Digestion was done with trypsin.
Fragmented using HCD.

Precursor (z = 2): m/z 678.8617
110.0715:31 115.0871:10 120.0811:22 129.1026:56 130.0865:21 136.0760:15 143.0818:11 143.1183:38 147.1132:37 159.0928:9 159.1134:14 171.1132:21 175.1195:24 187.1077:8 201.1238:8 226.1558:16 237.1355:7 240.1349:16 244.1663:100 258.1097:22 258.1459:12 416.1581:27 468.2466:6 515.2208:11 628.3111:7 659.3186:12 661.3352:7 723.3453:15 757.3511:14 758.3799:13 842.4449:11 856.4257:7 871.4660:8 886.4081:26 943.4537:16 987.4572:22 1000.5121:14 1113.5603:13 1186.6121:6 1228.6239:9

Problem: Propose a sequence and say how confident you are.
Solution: GLSVEIVHYDPK (0.99)

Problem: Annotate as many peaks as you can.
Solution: 147.1132 is y1 | 244.1663 is y2 | 659.3186 is y5 | 758.3799 is y6 | 871.4660 is y7 | 1000.5121 is y8 | 1186.6121 is y10 | 171.1132 is b2 | 258.1459 is b3 | 1113.5603 is b10 | 129.1026 is y1-H2O | 130.0865 is y1-NH3 | 226.1558 is y2-H2O | 240.1349 is b3-H2O | 468.2466 is b5-H2O | 143.1183 is a2 | 159.1134 is int SV-CO | 187.1077 is int SV | 201.1238 is int LS | 237.1355 is int VH | 416.1581 is int HYD | 110.0715 is Imm-H | 136.0760 is Imm-Y

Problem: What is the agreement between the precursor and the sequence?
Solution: Using the theoretical m/z of 678.8615, one obtains an error of +0.2 ppm.

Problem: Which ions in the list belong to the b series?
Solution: b2, b3 and b10.

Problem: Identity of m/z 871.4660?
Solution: m/z: 871.4660 | Ion: y7 | Description: the last 7 residues (IVHYDPK), charge 1+

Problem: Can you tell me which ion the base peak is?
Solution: At m/z 244.1663 the ion is y2, which denotes the last 2 residues (PK), charge 1+.